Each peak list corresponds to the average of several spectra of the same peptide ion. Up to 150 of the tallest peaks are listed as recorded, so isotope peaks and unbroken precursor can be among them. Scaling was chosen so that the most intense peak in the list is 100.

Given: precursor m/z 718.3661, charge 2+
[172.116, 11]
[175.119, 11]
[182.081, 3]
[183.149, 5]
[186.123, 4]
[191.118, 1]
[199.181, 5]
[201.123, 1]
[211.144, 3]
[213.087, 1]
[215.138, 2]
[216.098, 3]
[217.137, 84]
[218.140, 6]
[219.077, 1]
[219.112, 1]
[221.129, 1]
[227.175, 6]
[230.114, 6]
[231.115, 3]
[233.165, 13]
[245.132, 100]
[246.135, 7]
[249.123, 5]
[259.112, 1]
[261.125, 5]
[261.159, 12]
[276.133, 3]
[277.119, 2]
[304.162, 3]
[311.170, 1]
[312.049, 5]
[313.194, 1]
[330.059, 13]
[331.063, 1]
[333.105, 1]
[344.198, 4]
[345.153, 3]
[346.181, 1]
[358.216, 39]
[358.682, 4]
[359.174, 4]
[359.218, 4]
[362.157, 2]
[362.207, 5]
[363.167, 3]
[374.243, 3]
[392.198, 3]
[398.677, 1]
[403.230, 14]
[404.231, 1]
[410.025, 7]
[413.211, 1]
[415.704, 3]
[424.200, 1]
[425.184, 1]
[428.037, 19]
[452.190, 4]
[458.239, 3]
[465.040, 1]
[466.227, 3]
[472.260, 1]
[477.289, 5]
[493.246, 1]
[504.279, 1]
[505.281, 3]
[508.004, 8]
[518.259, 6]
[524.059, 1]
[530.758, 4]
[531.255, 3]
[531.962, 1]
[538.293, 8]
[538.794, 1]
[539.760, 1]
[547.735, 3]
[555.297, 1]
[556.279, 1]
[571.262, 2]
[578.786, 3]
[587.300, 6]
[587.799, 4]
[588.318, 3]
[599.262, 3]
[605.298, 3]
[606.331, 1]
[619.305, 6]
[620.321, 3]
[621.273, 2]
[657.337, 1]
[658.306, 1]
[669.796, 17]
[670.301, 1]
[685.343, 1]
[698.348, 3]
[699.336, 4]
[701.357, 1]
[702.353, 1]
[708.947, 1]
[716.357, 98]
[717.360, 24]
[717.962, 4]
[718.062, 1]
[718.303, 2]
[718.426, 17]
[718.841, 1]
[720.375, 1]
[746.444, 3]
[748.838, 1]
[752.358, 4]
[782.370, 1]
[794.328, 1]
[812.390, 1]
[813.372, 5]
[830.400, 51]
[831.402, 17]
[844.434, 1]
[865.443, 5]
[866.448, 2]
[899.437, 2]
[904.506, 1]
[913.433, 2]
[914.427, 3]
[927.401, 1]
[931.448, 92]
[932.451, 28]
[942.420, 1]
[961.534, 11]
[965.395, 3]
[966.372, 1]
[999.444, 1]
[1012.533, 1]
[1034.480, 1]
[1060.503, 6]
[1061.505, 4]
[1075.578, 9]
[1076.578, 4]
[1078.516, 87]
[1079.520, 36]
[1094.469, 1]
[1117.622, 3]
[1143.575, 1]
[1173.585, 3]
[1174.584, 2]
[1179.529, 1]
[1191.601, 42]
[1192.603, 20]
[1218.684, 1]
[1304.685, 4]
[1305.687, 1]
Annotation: 175.119: y1 | 304.162: y2 | 403.230: y3 | 518.259: y4 | 619.305: y5 | 716.357: y6 | 358.682: y6^2+ | 830.400: y7 | 415.704: y7^2+ | 931.448: y8 | 466.227: y8^2+ | 1078.516: y9 | 539.760: y9^2+ | 1191.601: y10 | 1304.685: y11 | 245.132: b2 | 358.216: b3 | 505.281: b4 | 606.331: b5 | 720.375: b6 | 698.348: y6-18 | 699.336: y6-17 | 812.390: y7-18 | 813.372: y7-17 | 913.433: y8-18 | 914.427: y8-17 | 1060.503: y9-18 | 530.758: y9-18^2+ | 1173.585: y10-18 | 587.300: y10-18^2+ | 588.318: b5-18 | 217.137: a2 | 477.289: a4 | 199.181: int LL-28 | 216.098: int TN | 221.129: int FT-28 | 227.175: int LL | 231.115: int FT-18 | 233.165: int LF-28 | 249.123: int FT | 261.159: int LF | 344.198: int LFT-18 | 345.153: int FTN-18 | 362.207: int LFT | 363.167: int FTN | 374.243: int LLF | 218.140: a2 isotope | 246.135: b2 isotope | 359.218: b3 isotope | 404.231: y3 isotope | 531.255: y9-18^2+ isotope | 587.799: y10-18^2+ isotope | 717.360: y6 isotope | 831.402: y7 isotope | 932.451: y8 isotope | 1061.505: y9-18 isotope | 1079.520: y9 isotope | 1174.584: y10-18 isotope | 1192.603: y10 isotope | 1305.687: y11 isotope
ID: MLLFTNPTDVER - 99%
PTMs: none
Theoretical neutral mass: 1434.7177 Da
Bond coverage: 11 of 11
Protein: PTS system mannose-specific EIIAB component (manX, P69797)
Protein's organism: Escherichia coli

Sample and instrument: Source species: Escherichia coli. The peptide ions were fragmented by HCD.